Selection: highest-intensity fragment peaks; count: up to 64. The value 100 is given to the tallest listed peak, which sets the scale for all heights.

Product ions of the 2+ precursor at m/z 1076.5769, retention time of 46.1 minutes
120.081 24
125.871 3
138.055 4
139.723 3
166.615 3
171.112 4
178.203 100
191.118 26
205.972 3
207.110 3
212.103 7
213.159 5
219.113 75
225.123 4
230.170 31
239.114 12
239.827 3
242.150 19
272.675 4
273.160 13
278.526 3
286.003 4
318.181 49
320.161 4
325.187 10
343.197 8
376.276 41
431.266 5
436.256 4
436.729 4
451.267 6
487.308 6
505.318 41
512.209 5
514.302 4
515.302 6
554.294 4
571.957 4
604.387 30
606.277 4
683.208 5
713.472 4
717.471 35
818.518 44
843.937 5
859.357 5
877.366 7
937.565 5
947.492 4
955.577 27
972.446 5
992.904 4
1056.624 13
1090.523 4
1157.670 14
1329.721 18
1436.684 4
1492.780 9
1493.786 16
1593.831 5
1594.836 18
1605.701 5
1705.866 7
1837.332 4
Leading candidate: FAVLQTYGDTTHTLVEK[TMT6plex] [confident, 99%]
Modifications: a TMT 6/10/11-plex tag on K17 | Elemental formula: C95[13C]4H155N22[15N]O30 | Calculated mass: 2151.1415 Da | Bonds covered: 14 of 16 | Source protein: 4-hydroxyphenylpyruvate dioxygenase (Hpd, P49429) | Protein positions: 133-149 | Taxon: Mus musculus
Peak labels:
376.276 → y_1+
505.318 → y_2+
604.387 → y_3+
717.471 → y_4+
818.518 → y_5+
955.577 → y_6+
1056.624 → y_7+
1157.670 → y_8+
1329.721 → y_10+
1492.780 → y_11+
1593.831 → y_12+
219.113 → b_2+
318.181 → b_3+
431.266 → b_4+
487.308 → y_2-H2O+
937.565 → y_6-H2O+
191.118 → a_2+
171.112 → internal AV
213.159 → internal VL
239.114 → internal TH
242.150 → internal LQ
325.187 → internal LQT-H2O
343.197 → internal LQT
451.267 → internal HTLV
120.081 → immonium F
230.170 → intact tag

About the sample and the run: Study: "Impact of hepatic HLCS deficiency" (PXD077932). The sample derives from Mus musculus. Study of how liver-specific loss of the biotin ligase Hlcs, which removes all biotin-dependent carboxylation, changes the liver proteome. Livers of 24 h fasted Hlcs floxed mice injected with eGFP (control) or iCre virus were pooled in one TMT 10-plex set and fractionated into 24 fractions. Conditions of this sample: run type: fraction series; material: liver; genotype: Hlcs floxed; time: 24 h fasted; tmt mix: eGFP-injected control and iCre-injected Hlcs liver knockout; fraction: 2. The digest was prepared with trypsin. Instrument = Orbitrap Fusion Lumos; fragmentation = HCD.